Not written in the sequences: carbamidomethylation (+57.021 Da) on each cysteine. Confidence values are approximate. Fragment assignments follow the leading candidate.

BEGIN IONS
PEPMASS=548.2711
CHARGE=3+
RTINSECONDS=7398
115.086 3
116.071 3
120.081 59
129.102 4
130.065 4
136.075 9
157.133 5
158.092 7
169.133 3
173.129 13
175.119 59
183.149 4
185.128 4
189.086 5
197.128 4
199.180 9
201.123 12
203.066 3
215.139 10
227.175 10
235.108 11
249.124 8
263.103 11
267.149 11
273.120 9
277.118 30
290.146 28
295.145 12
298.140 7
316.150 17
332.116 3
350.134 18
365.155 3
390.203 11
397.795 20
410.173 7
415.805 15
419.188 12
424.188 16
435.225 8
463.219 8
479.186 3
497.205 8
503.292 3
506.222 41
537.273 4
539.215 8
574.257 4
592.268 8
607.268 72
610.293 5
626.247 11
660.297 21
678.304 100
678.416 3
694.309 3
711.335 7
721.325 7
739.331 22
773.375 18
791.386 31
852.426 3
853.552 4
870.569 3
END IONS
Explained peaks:
- 120.081: immonium F
- 157.133: int(LA-CO)
- 158.092: y1-NH3+
- 173.129: a2+
- 175.119: y1+
- 185.128: int(LA)
- 189.086: int(TS)
- 199.180: int(IL-CO)
- 201.123: b2+
- 203.066: int(SD)
- 227.175: int(IL)
- 235.108: int(DF-CO)
- 249.124: int(FE-CO)
- 263.103: int(DF)
- 267.149: int(FF-CO)
- 273.120: y2-NH3+
- 277.118: int(FE)
- 290.146: y2+
- 295.145: int(FF)
- 298.140: b3-H2O+
- 316.150: b3+
- 350.134: int(SDF)
- 390.203: int(FEI)
- 410.173: int(DFF)
- 419.188: y3+
- 424.188: int(FFE)
- 435.225: a4+
- 463.219: b4+
- 497.205: int(SDFF)
- 506.222: y4+
- 537.273: int(FFEI)
- 539.215: int(DFFE)
- 592.268: b5-H2O+
- 607.268: y5+
- 610.293: b5+
- 660.297: y6-H2O+
- 678.304: y6+
- 711.335: a6+
- 721.325: b6-H2O+
- 739.331: b6+
- 773.375: y7-H2O+
- 791.386: y7+
- 852.426: b7+
Proposed peptide: LSDFFEILATSEDR
Estimated confidence: 99%
Close rivals: -
Modified residues: none; Chemical formula: C73H111N17O26; Matched intensity: 86%; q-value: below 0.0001; Observed mass: 1641.791 Da; Order not fixed by the main ion series: L1-S2

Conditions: Source species: Glycine max. Leaf protein extracted with a plant total protein kit after methanol/acetone washes, tryptic digestion, shotgun LC-MS/MS on Orbitrap, Mascot search against soybean RefSeq. Sample conditions: material: leaf; setting: growth chamber, vermiculite; time: 28 days after planting. Peptides were generated by digestion with trypsin. Run on Q Exactive HF.